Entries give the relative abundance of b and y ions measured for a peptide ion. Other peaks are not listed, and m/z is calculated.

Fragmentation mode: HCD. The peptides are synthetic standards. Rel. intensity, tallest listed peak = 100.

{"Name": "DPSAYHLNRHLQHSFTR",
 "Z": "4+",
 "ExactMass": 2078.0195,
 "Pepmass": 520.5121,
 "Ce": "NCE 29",
 "peaks": {"622.987": [100, "y_15+++"], "593.977": [31, "y_14+++"], "570.297": [27, "y_13+++"], "515.943": [19, "y_12+++"], "510.267": [16, "y_4"], "648.339": [14, "y_10++"], "704.881": [14, "y_11++"], "213.087": [10, "b_2"], "655.338": [10, "y_16+++"], "647.326": [10, "y_5"], "773.411": [10, "y_12++"], "175.119": [8, "y_1"], "423.235": [7, "y_3"], "775.385": [6, "y_6"], "324.167": [6, "y_5++"], "854.943": [5, "y_13++"], "444.738": [4, "y_7++"], "513.267": [3, "y_8++"], "716.858": [3, "b_12++"], "300.119": [3, "b_3"], "478.241": [3, "b_12+++"]}}

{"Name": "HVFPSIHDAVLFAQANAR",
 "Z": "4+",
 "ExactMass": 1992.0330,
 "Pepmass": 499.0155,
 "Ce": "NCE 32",
 "peaks": {"502.751": [100, "b_9++"], "552.285": [94, "b_10++"], "431.236": [55, "y_4"], "559.295": [39, "y_5"], "608.827": [39, "b_11++"], "467.233": [33, "b_8++"], "630.332": [25, "y_6"], "237.135": [20, "b_2"], "360.199": [19, "y_3"], "682.362": [10, "b_12++"], "175.119": [8, "y_1"], "409.719": [6, "b_7++"], "777.400": [5, "y_7"], "384.203": [4, "b_3"], "246.156": [4, "y_2"], "1103.563": [3, "b_10"], "681.372": [3, "b_6"], "1216.647": [2, "b_11"], "717.880": [2, "b_13++"], "818.431": [2, "b_7"], "280.151": [2, "y_5++"], "1004.495": [1, "b_9"], "216.122": [1, "y_4++"], "315.670": [1, "y_6++"]}}

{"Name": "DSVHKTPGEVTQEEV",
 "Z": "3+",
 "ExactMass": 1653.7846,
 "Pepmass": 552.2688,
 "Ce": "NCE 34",
 "peaks": {"118.086": [100, "y_1"], "567.289": [54, "b_5"], "525.764": [41, "b_10++"], "576.288": [36, "b_11++"], "640.318": [30, "b_12++"], "668.336": [30, "b_6"], "439.194": [24, "b_4"], "476.230": [24, "b_9++"], "704.839": [20, "b_13++"], "383.198": [16, "b_7++"], "203.066": [12, "b_2"], "1050.521": [11, "b_10"], "951.453": [9, "b_9"], "770.386": [4, "y_14++"], "247.129": [3, "y_2"], "1151.569": [3, "b_11"], "302.135": [3, "b_3"], "334.672": [3, "b_6++"]}}

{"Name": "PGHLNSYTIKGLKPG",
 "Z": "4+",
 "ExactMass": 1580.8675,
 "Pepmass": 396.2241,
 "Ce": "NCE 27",
 "peaks": {"173.092": [100, "y_2"], "292.140": [60, "b_3"], "471.293": [54, "y_5"], "599.388": [32, "y_6"], "532.311": [28, "y_10++"], "260.137": [24, "b_5++"], "495.612": [22, "y_14+++"], "870.410": [18, "b_8"], "301.187": [18, "y_3"], "589.332": [18, "y_11++"], "300.197": [17, "y_6++"], "405.224": [16, "b_4"], "303.653": [15, "b_6++"], "407.263": [14, "y_8++"], "769.363": [14, "b_7"], "435.709": [12, "b_8++"], "813.519": [12, "y_8"], "385.185": [11, "b_7++"], "488.795": [11, "y_9++"], "355.210": [9, "y_10+++"], "519.267": [8, "b_5"], "146.574": [5, "b_3++"]}}

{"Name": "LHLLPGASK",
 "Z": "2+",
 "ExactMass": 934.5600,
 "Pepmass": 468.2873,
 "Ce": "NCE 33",
 "peaks": {"251.150": [100, "b_2"], "459.256": [92, "y_5"], "411.745": [77, "y_8++"], "685.424": [42, "y_7"], "147.113": [42, "y_1"], "364.234": [37, "b_3"], "572.340": [22, "y_6"], "234.145": [16, "y_2"], "477.318": [8, "b_4"]}}

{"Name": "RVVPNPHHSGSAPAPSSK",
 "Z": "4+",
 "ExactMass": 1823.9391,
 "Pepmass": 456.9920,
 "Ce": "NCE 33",
 "peaks": {"418.230": [100, "y_4"], "293.663": [50, "y_6++"], "620.321": [46, "b_12++"], "586.320": [42, "y_6"], "584.802": [33, "b_11++"], "800.453": [19, "b_7"], "489.267": [18, "y_5"], "541.286": [15, "b_10++"], "355.245": [15, "b_3"], "209.618": [14, "y_4++"], "147.113": [14, "y_1"], "234.145": [12, "y_2"], "390.204": [12, "b_11+++"], "321.177": [11, "y_3"], "469.259": [10, "b_8++"], "512.775": [9, "b_9++"], "566.341": [9, "b_5"], "400.730": [5, "b_7++"]}}

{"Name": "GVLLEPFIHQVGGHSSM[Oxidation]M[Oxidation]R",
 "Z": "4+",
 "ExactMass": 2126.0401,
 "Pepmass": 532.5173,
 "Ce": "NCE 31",
 "peaks": {"539.254": [100, "y_14+++"], "808.377": [41, "y_14++"], "157.097": [31, "b_2"], "629.774": [30, "y_11++"], "270.181": [29, "b_3"], "686.316": [16, "y_12++"], "643.254": [10, "y_5"], "759.851": [10, "y_13++"], "175.119": [8, "y_1"], "929.440": [7, "y_16++"], "561.245": [7, "y_10++"], "894.356": [5, "y_8"], "447.681": [5, "y_8++"], "872.898": [5, "y_15++"], "993.424": [5, "y_9"], "506.903": [4, "y_13+++"], "457.880": [4, "y_12+++"], "420.185": [4, "y_11+++"], "390.660": [4, "y_6++"], "582.268": [4, "y_15+++"], "619.963": [4, "y_16+++"], "1121.483": [3, "y_10"], "383.265": [3, "b_4"], "556.222": [2, "y_4"], "497.216": [2, "y_9++"], "657.657": [2, "y_17+++"], "469.190": [2, "y_3"], "419.171": [1, "y_7++"]}}

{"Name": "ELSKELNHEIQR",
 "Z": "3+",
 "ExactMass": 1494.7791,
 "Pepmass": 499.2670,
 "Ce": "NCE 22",
 "peaks": {"627.333": [100, "y_10++"], "416.262": [21, "y_3"], "545.304": [21, "y_4"], "341.685": [18, "y_5++"], "540.770": [15, "b_9++"], "519.770": [14, "y_8++"], "476.248": [13, "b_8++"], "243.134": [11, "b_2"], "455.249": [10, "y_7++"], "583.817": [10, "y_9++"], "682.363": [6, "y_5"], "683.875": [5, "y_11++"], "303.178": [4, "y_2"], "398.707": [4, "y_6++"], "175.119": [3, "y_1"], "814.430": [3, "b_7"], "796.406": [3, "y_6"], "597.312": [2, "b_10++"], "330.166": [2, "b_3"], "587.304": [2, "b_5"]}}

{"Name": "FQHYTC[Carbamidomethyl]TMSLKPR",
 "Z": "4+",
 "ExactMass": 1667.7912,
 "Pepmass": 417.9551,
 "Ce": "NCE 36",
 "peaks": {"600.383": [100, "y_5"], "272.172": [83, "y_2"], "175.119": [53, "y_1"], "400.267": [41, "y_3"], "731.423": [35, "y_6"], "513.351": [33, "y_4"], "832.471": [23, "y_7"], "413.193": [20, "b_3"], "300.695": [10, "y_5++"], "366.215": [8, "y_6++"], "992.502": [8, "y_8"], "496.754": [3, "y_8++"]}}

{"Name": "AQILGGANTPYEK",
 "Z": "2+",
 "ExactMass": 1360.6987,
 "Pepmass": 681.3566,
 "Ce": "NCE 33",
 "peaks": {"200.103": [100, "b_2"], "536.271": [39, "y_4"], "936.442": [34, "y_9"], "313.187": [33, "b_3"], "1049.526": [21, "y_10"], "1162.610": [10, "y_11"], "879.421": [7, "y_8"], "637.319": [5, "y_5"], "276.155": [4, "y_2"], "751.362": [4, "y_6"], "822.399": [2, "y_7"], "439.219": [2, "y_3"], "147.113": [2, "y_1"], "426.271": [2, "b_4"], "525.267": [1, "y_10++"], "483.293": [1, "b_5"], "611.351": [1, "b_7"], "540.314": [1, "b_6"], "826.442": [1, "b_9"], "581.809": [1, "y_11++"], "725.394": [1, "b_8"]}}

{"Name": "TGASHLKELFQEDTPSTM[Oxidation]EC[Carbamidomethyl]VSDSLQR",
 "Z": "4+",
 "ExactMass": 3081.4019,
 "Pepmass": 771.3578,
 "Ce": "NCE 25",
 "peaks": {"705.353": [100, "y_6"], "804.421": [43, "y_7"], "779.381": [35, "b_14++"], "964.452": [21, "y_8"], "618.321": [19, "y_5"], "763.335": [18, "y_13++"], "921.947": [18, "b_17++"], "1059.986": [16, "b_19++"], "871.423": [16, "b_16++"], "995.465": [16, "b_18++"], "1093.494": [15, "y_9"], "503.294": [15, "y_4"], "706.993": [14, "b_19+++"], "175.119": [12, "y_1"], "303.178": [9, "y_2"], "728.857": [8, "b_13++"], "1140.001": [7, "b_20++"], "482.729": [7, "y_8++"], "620.768": [5, "y_10++"], "416.262": [5, "y_3"], "606.822": [4, "b_11++"], "822.370": [4, "b_22+++"], "542.793": [4, "b_10++"], "1084.579": [3, "b_10"], "1557.754": [3, "b_14"], "671.344": [3, "b_12++"], "454.204": [3, "b_5"], "663.979": [3, "b_18+++"], "567.289": [3, "b_6"], "547.251": [2, "y_9++"], "839.381": [2, "y_21+++"], "1290.565": [2, "b_23++"], "353.180": [2, "y_6++"], "159.076": [2, "b_2"]}}

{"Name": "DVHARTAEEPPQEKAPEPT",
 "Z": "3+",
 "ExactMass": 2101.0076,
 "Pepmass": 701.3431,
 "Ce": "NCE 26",
 "peaks": {"547.280": [100, "y_10++"], "217.118": [65, "y_2"], "943.456": [61, "b_17++"], "1009.470": [43, "b_9"], "553.765": [37, "b_10++"], "505.239": [34, "b_9++"], "830.408": [16, "b_15++"], "996.500": [14, "y_9"], "944.463": [13, "y_17++"], "498.753": [7, "y_9++"], "440.717": [7, "b_8++"], "1093.552": [7, "y_10"], "443.214": [6, "y_4"], "880.427": [6, "b_8"], "875.934": [6, "y_16++"], "352.162": [5, "b_3"], "666.321": [4, "b_12++"], "794.889": [4, "b_14++"], "771.388": [4, "y_7"], "730.842": [3, "b_13++"], "899.447": [2, "y_8"], "642.346": [2, "y_6"], "878.934": [2, "b_16++"], "514.251": [2, "y_5"], "840.415": [2, "y_15++"], "120.066": [2, "y_1"], "602.291": [2, "b_11++"], "751.385": [1, "b_7"], "611.801": [1, "y_11++"], "376.196": [1, "b_7++"], "423.199": [1, "b_4"], "1106.522": [1, "b_10"], "215.103": [1, "b_2"], "579.300": [1, "b_5"], "680.347": [1, "b_6"], "340.677": [1, "b_6++"], "762.365": [1, "y_14++"], "346.161": [1, "y_3"], "290.154": [1, "b_5++"]}}

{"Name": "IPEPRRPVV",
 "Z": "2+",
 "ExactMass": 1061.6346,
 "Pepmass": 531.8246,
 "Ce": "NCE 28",
 "peaks": {"362.235": [100, "y_6++"], "475.283": [26, "y_8++"], "473.285": [11, "b_8++"], "426.756": [8, "y_7++"], "375.224": [7, "b_6++"], "340.187": [6, "b_3"], "749.442": [6, "b_6"], "314.207": [5, "y_3"], "211.144": [4, "b_2"], "723.462": [4, "y_6"], "470.309": [3, "y_4"], "593.341": [2, "b_5"], "949.558": [2, "y_8"]}}

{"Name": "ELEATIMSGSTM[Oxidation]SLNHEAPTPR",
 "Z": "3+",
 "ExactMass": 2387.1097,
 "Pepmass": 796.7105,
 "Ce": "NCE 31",
 "peaks": {"866.393": [100, "y_16++"], "800.873": [92, "y_15++"], "470.272": [50, "y_4"], "541.309": [50, "y_5"], "757.357": [41, "y_14++"], "921.454": [39, "y_8"], "922.935": [38, "y_17++"], "243.134": [38, "b_2"], "807.411": [32, "y_7"], "1121.570": [26, "y_10"], "670.352": [22, "y_6"], "272.172": [21, "y_2"], "372.177": [19, "b_3"], "973.459": [17, "y_18++"], "1008.977": [16, "y_19++"], "1034.538": [14, "y_9"], "728.846": [14, "y_13++"], "544.261": [9, "b_5"], "1600.738": [8, "y_15"], "685.330": [8, "y_12++"], "1073.499": [8, "y_20++"], "443.214": [8, "b_4"], "1369.653": [7, "y_12"], "561.289": [6, "y_10++"], "634.806": [6, "y_11++"], "175.119": [5, "y_1"], "1268.605": [5, "y_11"]}}